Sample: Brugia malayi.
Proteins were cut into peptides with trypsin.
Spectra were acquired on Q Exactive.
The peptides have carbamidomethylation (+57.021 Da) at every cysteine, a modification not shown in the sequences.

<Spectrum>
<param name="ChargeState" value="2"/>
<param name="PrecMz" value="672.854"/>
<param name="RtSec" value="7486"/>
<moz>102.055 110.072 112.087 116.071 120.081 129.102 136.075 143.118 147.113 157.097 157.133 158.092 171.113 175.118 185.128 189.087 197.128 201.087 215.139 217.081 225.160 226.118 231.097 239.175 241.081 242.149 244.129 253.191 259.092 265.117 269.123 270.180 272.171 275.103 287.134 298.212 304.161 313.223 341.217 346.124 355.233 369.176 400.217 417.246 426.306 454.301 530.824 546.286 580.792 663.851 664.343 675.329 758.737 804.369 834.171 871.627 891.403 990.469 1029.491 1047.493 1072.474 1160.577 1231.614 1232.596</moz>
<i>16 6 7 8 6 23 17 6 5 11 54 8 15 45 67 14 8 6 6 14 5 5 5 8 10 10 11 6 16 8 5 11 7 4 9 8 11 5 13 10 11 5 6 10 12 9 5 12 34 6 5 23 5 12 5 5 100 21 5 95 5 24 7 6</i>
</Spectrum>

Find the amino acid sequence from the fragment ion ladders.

For the precursor at m/z 672.854 in charge state 2+, the neutral mass is 1343.693 Da.

Starting from water plus a proton (19.018), the y series reads from the C-terminus:
y1 175.118: +156.100 = R
y2 304.161: +129.043 = E
y3 417.246: +113.085 = L/I
y4 546.286: +129.040 = E
y5 675.329: +129.043 = E
y6 804.369: +129.040 = E
y7 891.403: +87.034 = S
y8 990.469: +99.066 = V
y9 1047.493: +57.024 = G
y10 1160.577: +113.084 = L/I
y11 1231.614: +71.037 = A
Delta mass, final y ion to intact peptide (MH+): 113.09 = L/I

Starting from a proton (1.007), the b series reads from the N-terminus:
b2 185.128: +184.121 = a gap that may be A + L/I (this step gives no order)
b3 298.212: +113.084 = L/I
b4 355.233: +57.021 = G
b5 454.301: +99.068 = V

Spectrum assigned to LAIGVSEEEIER (calc. 1343.693 Da). These steps cannot tell L from I.

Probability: 99%
Peaks accounted for: Imm-E (102.055), Imm-R-NH3 (112.087), GV-CO internal (129.102), IG-CO internal (143.118), GV internal (157.097), a2 (157.133), y1-NH3 (158.092), IG internal (171.113), y1 (175.118), b2 (185.128), SE-CO internal (189.087), SE internal (217.081), GVS-H2O internal (226.118), EE-CO internal (231.097), EE-H2O internal (241.081), AIG internal (242.149), GVS internal (244.129), EE internal (259.092), IGV internal (270.180), y2-NH3 (287.134), b3 (298.212), y2 (304.161), AIGV internal (341.217), SEE internal (346.124), b4 (355.233), y3-NH3 (400.217), y3 (417.246), a5 (426.306), b5 (454.301), y4 (546.286), y10^2 (580.792), precursor-H2O^2 (663.851), precursor-NH3^2 (664.343), y5 (675.329), y6 (804.369), y7 (891.403), y8 (990.469), y9-H2O (1029.491), y9 (1047.493), y10 (1160.577), y11 (1231.614)